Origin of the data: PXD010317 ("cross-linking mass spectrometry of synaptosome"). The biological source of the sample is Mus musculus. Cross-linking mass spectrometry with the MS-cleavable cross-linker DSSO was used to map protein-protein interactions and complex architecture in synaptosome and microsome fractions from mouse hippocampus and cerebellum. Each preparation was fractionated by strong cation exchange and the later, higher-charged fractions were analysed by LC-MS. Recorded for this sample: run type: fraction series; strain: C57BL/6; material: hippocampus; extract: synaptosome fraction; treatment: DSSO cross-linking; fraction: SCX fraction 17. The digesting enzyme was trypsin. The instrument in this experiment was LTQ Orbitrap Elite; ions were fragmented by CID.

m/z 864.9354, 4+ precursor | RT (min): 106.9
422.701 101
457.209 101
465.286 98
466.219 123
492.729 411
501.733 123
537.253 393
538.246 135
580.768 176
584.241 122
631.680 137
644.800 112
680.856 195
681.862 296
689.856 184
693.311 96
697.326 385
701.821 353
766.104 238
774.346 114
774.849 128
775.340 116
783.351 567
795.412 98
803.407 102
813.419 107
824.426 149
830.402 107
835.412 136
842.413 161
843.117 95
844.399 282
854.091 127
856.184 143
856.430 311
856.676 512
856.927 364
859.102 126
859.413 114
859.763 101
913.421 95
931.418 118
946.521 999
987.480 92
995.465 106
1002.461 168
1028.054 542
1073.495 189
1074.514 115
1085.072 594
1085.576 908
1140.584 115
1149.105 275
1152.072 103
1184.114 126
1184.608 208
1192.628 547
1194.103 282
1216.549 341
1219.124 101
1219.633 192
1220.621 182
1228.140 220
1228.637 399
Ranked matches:
1) HGSGSSAIFSAASQNYPLTSNTVYSPPPRPLPR	fairly confident, 90%
Molecular formula: C153H234N44O48 | Precursor mass error: -2.8 ppm | Share of listed intensity explained: 65% | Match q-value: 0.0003 | Organism: Mus musculus | Neutral mass: 3455.712 Da | Order not fixed by the main ion series: H1-A7, P17-S25, P26-R33
Explained peaks: y17²⁺ (946.52), y19²⁺ M+1 (1085.58), y19²⁺ (1085.07), b16²⁺ (783.35), y21²⁺ (1192.63), y18²⁺ (1028.05), b11-H2O²⁺ (492.73), y22²⁺ M+1 (1228.64), b12²⁺ (537.25), b8 (697.33), b15²⁺ (701.82), b9 (844.40), y20²⁺ (1149.11), y22²⁺ (1228.14), y21-NH3²⁺ M+1 (1184.61), y22-NH3²⁺ (1219.63), b12 (1073.50), b13²⁺ (580.77), b11 (1002.46), b16-H2O²⁺ M+1 (774.85), y21-NH3²⁺ (1184.11), b10²⁺ (466.22), b11²⁺ (501.73), b7 (584.24), b10 (931.42), y20-NH3²⁺ (1140.58), b16-H2O²⁺ (774.35), b14²⁺ (644.80), b10-H2O²⁺ (457.21), b9²⁺ (422.70), y22-H2O²⁺ (1219.12), y8²⁺ (465.29), y21³⁺ (795.41), b15-NH3²⁺ (693.31), b10-H2O (913.42)